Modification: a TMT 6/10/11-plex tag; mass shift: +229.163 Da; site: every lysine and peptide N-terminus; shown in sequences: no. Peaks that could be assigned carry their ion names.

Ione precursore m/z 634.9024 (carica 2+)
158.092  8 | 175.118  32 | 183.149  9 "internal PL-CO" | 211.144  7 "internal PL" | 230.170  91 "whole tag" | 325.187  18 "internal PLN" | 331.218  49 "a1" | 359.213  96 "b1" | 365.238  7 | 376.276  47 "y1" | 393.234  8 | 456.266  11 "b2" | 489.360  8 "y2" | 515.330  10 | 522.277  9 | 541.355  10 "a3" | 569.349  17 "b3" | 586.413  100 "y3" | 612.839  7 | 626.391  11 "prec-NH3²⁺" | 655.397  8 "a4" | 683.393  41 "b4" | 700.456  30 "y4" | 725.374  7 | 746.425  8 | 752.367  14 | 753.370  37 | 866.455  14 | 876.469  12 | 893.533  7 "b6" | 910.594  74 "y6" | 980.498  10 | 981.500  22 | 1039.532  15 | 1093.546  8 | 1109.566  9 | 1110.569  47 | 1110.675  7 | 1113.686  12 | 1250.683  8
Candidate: EPLNPIK
Assignment confidence: very high
Modified residues: only the fixed ones | Error: -0.3 ppm | Intensity explained: 67% | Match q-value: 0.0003 | Neutral mass: 1267.790 Da | Residues the ladder does not order: none

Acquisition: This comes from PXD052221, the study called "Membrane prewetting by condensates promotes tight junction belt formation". The biological material was derived from Canis lupus familiaris. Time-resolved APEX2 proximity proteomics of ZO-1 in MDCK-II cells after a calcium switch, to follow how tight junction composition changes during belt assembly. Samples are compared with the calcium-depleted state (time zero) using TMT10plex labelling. Experimental condition: strain: MDCK-II. Protease for the digest: trypsin. The measurements were made on Orbitrap Fusion Lumos.